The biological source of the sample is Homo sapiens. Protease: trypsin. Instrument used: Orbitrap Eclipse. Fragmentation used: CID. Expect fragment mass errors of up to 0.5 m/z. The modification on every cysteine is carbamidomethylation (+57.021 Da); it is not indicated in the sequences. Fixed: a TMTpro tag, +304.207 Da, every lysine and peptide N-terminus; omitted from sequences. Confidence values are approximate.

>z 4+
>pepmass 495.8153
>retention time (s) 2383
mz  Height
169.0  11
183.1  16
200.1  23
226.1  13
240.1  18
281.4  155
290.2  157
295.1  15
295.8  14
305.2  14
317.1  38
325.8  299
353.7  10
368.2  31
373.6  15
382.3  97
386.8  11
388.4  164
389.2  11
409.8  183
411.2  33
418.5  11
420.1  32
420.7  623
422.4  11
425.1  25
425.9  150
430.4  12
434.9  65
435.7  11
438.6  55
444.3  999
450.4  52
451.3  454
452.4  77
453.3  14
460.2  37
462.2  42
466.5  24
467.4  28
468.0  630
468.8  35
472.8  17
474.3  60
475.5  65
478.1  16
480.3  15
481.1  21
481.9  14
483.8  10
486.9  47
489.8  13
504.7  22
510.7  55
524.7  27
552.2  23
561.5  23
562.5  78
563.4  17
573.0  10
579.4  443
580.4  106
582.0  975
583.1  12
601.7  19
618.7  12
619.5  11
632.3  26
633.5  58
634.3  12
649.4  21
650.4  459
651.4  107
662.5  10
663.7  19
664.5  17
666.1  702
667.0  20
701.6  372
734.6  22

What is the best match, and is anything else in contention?
1. LKPTNPAAQK - 0.99

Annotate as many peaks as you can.
b5++ at 582.0, b7++ at 666.1, y3 at 650.4, y1 at 451.3, y2 at 579.4, b8++ at 701.6, y3++ at 325.8, y5++ at 409.8, y2++ at 290.2, b2++ at 425.9, y3 isotope at 651.4, y2 isotope at 580.4, y1 isotope at 452.4